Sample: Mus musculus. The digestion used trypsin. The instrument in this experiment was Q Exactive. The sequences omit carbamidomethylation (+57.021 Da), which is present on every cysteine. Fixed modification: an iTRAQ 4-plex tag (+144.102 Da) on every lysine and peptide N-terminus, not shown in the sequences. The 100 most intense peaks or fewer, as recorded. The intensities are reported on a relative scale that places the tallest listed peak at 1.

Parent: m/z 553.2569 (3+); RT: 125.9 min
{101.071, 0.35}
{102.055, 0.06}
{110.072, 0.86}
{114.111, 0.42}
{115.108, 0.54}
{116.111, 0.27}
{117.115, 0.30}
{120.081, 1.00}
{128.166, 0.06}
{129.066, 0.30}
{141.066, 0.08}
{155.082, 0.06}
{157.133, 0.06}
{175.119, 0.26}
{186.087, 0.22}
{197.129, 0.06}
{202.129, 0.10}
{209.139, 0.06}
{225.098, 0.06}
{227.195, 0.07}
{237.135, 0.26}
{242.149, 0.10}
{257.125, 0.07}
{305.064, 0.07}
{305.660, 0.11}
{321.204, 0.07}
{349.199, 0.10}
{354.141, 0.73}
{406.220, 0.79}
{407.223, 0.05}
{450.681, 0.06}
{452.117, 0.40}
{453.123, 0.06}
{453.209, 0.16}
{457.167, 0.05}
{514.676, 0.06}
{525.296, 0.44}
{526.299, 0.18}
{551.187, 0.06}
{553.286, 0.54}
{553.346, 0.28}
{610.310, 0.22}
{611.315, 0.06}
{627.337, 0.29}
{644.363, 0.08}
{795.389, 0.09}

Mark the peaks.
y3 +HS[+79.9663]E = 452.117, y4 +V = 551.187, b1 +G = 202.129, b2 +F = 349.199, b3 +G = 406.220, b5 +FG = 610.310, b7 +QG = 795.389, y3-H3PO4 = 354.141, y4-H3PO4 = 453.209, a2 = 321.204, int GA = 129.066, int GQ = 186.087, int VH-CO = 209.139, int VH = 237.135, int GAL = 242.149, int QGA = 257.125, int HS[+79.9663] = 305.064, immonium Q = 101.071, immonium E = 102.055, immonium H = 110.072, immonium F = 120.081, reporter = 114.111, reporter = 115.108, reporter = 116.111, reporter = 117.115, b3 iso1 = 407.223, y3 iso1 = 453.123, b5 iso1 = 611.315

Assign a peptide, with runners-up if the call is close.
{"GFGFGQGAGALVHS[+79.9663]E": "secure"}